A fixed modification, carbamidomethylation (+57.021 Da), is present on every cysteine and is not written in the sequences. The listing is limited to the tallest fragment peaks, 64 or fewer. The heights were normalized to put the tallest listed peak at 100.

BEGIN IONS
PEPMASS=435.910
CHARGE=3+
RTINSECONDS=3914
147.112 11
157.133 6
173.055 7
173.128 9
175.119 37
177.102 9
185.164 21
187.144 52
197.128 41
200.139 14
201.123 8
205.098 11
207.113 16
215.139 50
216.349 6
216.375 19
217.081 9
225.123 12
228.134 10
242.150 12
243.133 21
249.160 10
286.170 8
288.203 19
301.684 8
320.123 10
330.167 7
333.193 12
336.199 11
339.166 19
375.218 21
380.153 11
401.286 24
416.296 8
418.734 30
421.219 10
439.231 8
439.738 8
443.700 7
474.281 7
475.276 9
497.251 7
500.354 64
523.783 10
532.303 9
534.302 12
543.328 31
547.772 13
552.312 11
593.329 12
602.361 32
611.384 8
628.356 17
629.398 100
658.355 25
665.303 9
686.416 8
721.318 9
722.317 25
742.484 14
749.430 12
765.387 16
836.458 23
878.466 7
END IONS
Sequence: ELNLSFGEIKR (0.99)
Formula: C58H96N16O18; Matched intensity: 29%; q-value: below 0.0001; Protein's organism: Bos taurus; Measured neutral mass: 1304.708 Da; Residues the ladder does not order: E1-L2, G7-E8, I9-K10
Annotation: 175.119: y1, 416.296: y3, 602.361: y5, 301.684: y5++, 749.430: y6, 375.218: y6++, 836.458: y7, 418.734: y7++, 475.276: y8++, 532.303: y9++, 243.133: b2, 200.139: y3-NH3++, 523.783: y9-NH3++, 225.123: b2-H2O, 339.166: b3-H2O, 215.139: a2

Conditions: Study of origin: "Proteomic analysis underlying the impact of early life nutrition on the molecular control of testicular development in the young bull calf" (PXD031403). The biological material was derived from Bos taurus. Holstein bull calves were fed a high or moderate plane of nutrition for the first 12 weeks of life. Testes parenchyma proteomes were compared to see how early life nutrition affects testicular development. Conditions of this sample: material: testes parenchyma. Proteins were digested with trypsin. Instrument: Q Exactive; fragmentation: HCD.